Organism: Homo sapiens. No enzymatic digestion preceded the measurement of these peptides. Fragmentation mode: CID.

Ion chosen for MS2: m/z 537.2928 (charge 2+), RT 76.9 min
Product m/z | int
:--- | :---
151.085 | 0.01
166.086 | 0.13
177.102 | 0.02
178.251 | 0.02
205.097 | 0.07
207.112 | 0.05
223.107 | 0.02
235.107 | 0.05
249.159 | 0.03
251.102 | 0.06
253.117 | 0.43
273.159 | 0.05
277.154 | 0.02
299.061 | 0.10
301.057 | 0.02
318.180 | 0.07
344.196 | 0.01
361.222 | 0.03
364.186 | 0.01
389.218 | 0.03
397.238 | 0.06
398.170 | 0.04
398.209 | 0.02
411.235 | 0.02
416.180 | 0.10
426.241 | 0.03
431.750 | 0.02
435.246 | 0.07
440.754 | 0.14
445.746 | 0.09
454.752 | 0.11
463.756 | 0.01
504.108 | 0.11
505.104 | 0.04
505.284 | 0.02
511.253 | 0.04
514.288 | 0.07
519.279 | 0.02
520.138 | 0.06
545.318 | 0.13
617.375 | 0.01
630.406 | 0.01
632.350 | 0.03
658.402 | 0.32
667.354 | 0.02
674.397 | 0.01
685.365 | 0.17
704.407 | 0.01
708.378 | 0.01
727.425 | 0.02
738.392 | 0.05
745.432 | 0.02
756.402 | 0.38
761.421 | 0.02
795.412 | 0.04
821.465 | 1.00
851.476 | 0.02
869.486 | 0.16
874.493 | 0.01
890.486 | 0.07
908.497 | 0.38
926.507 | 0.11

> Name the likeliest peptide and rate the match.
FGLARIYSF, probability 0.99

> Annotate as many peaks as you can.
* 166.086 = y1
* 177.102 = a2
* 205.097 = b2
* 223.107 = internal YS-28
* 235.107 = y2-18
* 249.159 = internal IY-28
* 251.102 = internal YS
* 253.117 = y2
* 277.154 = internal IY
* 318.180 = b3
* 361.222 = a4
* 364.186 = internal IYS
* 389.218 = b4
* 398.170 = y3-18
* 411.235 = b7^2+
* 416.180 = y3
* 426.241 = y7-18^2+
* 435.246 = y7^2+
* 445.746 = b8-18^2+
* 454.752 = b8^2+
* 463.756 = y8^2+
* 511.253 = y4-18
* 545.318 = b5
* 630.406 = a6
* 658.402 = b6
* 667.354 = y5-18
* 685.365 = y5
* 738.392 = y6-18
* 756.402 = y6
* 821.465 = b7
* 851.476 = y7-18
* 869.486 = y7
* 890.486 = b8-18
* 908.497 = b8
* 926.507 = y8